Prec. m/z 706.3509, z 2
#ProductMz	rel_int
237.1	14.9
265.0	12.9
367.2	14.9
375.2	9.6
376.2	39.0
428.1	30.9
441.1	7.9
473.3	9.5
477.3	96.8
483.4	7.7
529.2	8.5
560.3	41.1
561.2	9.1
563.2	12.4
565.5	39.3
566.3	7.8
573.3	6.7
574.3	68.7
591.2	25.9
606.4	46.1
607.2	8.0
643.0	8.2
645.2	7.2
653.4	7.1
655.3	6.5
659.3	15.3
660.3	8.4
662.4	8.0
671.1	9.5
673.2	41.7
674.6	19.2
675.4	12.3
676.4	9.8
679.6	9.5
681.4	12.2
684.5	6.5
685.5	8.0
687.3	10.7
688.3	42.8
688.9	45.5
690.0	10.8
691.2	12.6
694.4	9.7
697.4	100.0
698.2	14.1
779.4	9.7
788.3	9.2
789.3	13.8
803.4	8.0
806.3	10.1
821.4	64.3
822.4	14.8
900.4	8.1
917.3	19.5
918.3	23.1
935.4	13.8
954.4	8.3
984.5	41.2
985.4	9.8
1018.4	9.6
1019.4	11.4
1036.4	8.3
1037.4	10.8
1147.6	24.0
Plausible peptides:
  TYYYNTETK(tmt) (99%)
Mods: a TMT 6/10/11-plex tag on K9
Formula: C62[13C]4H95N12[15N]O21
Precursor error: +0.2 ppm
Intensity explained: 59%
Backbone bonds with an ion: 6 of 8
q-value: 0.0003
Organism: Homo sapiens
Precursor neutral mass: 1410.687 Da
Peak assignments:
| m/z | ion |
|---|---|
| 237.1 | a2 |
| 265.0 | b2 |
| 376.2 | y1 |
| 428.1 | b3 |
| 477.3 | y2 |
| 563.2 | a4 |
| 573.3 | b4-18 |
| 574.3 | y7(2+) |
| 591.2 | b4 |
| 606.4 | y3 |
| 607.2 | y3 isotope |
| 687.3 | b5-18 |
| 697.4 | parent-18(2+) |
| 788.3 | b6-18 |
| 789.3 | b6-17 |
| 803.4 | y5-18 |
| 806.3 | b6 |
| 821.4 | y5 |
| 822.4 | y5 isotope |
| 917.3 | b7-18 |
| 918.3 | b7-17 |
| 935.4 | b7 |
| 984.5 | y6 |
| 985.4 | y6 isotope |
| 1018.4 | b8-18 |
| 1019.4 | b8-17 |
| 1036.4 | b8 |
| 1147.6 | y7 |

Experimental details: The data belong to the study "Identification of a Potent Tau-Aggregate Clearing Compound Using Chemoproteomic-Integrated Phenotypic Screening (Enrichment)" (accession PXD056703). In terms of species, the sample is from Homo sapiens. Experimental condition: strain: SH-SY5Y; material: cell lysate; extract: streptavidin enrichment of probe-labelled proteins. Enzyme: trypsin. Tandem mass spectra were obtained on Orbitrap Fusion Lumos by means of CID fragmentation. Fragment tolerance: 0.5 m/z.